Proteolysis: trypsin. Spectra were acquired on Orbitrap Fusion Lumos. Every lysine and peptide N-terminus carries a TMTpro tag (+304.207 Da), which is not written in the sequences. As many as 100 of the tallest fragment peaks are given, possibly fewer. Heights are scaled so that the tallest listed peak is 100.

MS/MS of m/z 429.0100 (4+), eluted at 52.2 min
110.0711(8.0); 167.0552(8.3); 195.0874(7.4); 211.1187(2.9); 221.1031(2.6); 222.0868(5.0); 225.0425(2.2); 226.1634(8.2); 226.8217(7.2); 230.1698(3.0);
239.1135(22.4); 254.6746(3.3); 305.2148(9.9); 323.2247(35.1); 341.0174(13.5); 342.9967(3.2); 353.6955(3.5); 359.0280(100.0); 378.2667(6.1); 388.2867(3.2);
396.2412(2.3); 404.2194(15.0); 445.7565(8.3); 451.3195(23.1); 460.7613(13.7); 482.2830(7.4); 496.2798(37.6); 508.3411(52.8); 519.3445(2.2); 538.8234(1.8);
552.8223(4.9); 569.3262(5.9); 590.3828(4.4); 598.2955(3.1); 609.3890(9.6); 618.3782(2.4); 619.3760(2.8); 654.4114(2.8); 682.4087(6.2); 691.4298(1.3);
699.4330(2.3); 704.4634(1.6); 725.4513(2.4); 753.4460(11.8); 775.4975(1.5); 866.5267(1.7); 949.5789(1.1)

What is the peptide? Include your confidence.
THYTLALTGK - near certain

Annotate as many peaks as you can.
mz,ion
451.3195,y1
226.1634,y1^2
508.3411,y2
254.6746,y2^2
609.3890,y3
353.6955,b3^2
404.2194,b4^2
460.7613,b5^2
496.2798,b6^2
552.8223,b7^2
704.4634,y4-18
775.4975,y5-18
378.2667,a1
110.0711,H immonium
305.2148,tag ion

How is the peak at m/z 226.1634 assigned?
m/z 226.1634 is labelled y1^2, which refers to the last residue (K), charge 2+.

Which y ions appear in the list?
y1, y2 and y3.

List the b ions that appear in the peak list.
b3, b4, b5, b6 and b7.